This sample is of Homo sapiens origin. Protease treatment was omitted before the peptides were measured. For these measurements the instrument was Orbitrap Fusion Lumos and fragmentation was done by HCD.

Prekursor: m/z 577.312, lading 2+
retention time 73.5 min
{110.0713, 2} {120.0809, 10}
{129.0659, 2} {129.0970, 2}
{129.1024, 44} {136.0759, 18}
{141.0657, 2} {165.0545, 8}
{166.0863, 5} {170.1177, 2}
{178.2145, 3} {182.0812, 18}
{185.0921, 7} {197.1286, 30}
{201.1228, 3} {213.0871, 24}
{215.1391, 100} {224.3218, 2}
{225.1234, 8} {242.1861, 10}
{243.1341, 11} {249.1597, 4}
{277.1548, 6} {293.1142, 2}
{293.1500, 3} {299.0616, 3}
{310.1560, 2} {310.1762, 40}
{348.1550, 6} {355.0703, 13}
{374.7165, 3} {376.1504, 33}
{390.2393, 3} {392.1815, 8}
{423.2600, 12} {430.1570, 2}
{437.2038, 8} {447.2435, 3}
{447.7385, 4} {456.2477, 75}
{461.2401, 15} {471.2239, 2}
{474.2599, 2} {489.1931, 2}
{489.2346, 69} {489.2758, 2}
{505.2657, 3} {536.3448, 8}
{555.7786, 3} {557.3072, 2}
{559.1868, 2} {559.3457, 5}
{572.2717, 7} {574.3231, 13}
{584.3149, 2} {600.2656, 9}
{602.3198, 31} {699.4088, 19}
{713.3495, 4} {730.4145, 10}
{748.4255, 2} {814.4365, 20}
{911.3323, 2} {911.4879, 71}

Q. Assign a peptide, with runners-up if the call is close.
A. ELPDYLIKY
Chance of being right: 0.99

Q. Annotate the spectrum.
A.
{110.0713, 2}[none] {120.0809, 10}[none]
{129.0659, 2}[none] {129.0970, 2}[none]
{129.1024, 44}[none] {136.0759, 18}[Y immonium]
{141.0657, 2}[none] {165.0545, 8}[none]
{166.0863, 5}[none] {170.1177, 2}[none]
{178.2145, 3}[none] {182.0812, 18}[y1]
{185.0921, 7}[int PD-CO] {197.1286, 30}[none]
{201.1228, 3}[none] {213.0871, 24}[int PD]
{215.1391, 100}[a2] {224.3218, 2}[none]
{225.1234, 8}[b2-H2O] {242.1861, 10}[int IK]
{243.1341, 11}[b2] {249.1597, 4}[int YL-CO]
{277.1548, 6}[int YL] {293.1142, 2}[none]
{293.1500, 3}[y2-NH3] {299.0616, 3}[none]
{310.1560, 2}[none] {310.1762, 40}[y2]
{348.1550, 6}[none] {355.0703, 13}[none]
{374.7165, 3}[none] {376.1504, 33}[int PDY]
{390.2393, 3}[int YLI] {392.1815, 8}[int DYL]
{423.2600, 12}[y3] {430.1570, 2}[none]
{437.2038, 8}[b4-H2O] {447.2435, 3}[y7-H2O++]
{447.7385, 4}[y7-NH3++] {456.2477, 75}[y7++]
{461.2401, 15}[none] {471.2239, 2}[none]
{474.2599, 2}[none] {489.1931, 2}[none]
{489.2346, 69}[int LPDY] {489.2758, 2}[none]
{505.2657, 3}[int DYLI] {536.3448, 8}[y4]
{555.7786, 3}[none] {557.3072, 2}[none]
{559.1868, 2}[none] {559.3457, 5}[none]
{572.2717, 7}[none] {574.3231, 13}[none]
{584.3149, 2}[none] {600.2656, 9}[b5-H2O]
{602.3198, 31}[int PDYLI] {699.4088, 19}[y5]
{713.3495, 4}[b6-H2O] {730.4145, 10}[int PDYLIK]
{748.4255, 2}[none] {814.4365, 20}[y6]
{911.3323, 2}[none] {911.4879, 71}[y7]

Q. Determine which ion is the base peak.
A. At m/z 215.1391: a2, corresponding to the first 2 residues (EL), charge 1+, minus CO.